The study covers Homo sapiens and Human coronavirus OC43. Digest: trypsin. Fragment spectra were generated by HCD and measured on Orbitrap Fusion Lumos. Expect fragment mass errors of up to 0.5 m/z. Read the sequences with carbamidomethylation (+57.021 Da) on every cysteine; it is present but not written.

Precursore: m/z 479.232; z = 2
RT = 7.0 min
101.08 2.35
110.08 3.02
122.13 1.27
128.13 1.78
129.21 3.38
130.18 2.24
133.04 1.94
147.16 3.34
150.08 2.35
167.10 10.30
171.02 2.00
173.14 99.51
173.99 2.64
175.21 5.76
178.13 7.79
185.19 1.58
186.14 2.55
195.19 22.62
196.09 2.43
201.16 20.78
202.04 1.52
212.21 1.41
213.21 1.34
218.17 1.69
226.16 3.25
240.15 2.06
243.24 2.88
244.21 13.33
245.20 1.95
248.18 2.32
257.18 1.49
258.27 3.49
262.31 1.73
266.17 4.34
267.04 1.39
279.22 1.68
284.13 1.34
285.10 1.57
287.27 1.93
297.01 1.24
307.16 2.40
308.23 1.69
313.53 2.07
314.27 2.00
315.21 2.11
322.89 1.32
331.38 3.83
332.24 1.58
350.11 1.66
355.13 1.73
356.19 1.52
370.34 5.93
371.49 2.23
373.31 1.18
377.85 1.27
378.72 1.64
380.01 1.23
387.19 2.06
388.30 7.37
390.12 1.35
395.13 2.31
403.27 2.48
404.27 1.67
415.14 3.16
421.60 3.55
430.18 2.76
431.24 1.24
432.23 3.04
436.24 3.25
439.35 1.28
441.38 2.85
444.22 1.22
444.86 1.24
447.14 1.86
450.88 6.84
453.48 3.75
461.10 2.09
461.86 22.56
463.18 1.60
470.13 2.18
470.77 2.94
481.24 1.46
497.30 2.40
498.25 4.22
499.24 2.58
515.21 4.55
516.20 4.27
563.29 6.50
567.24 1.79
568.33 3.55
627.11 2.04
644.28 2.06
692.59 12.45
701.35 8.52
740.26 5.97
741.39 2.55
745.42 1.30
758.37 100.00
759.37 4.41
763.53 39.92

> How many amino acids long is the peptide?
Length: 9 residues.

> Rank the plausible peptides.
GHAEMAVSR
Reliability: 99%

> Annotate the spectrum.
y1 175.21 | y5 563.29 | y6 692.59 | y7 763.53 | b2 195.19 | b3 266.17 | b4 395.13 | y2-18 244.21 | b3-18 248.18 | a2 167.10 | immonium H 110.08

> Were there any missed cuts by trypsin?
It has none.

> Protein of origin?
Uncharacterized protein KIAA0930 (KIAA0930, Q6ICG6, Homo sapiens), residues 252 to 260.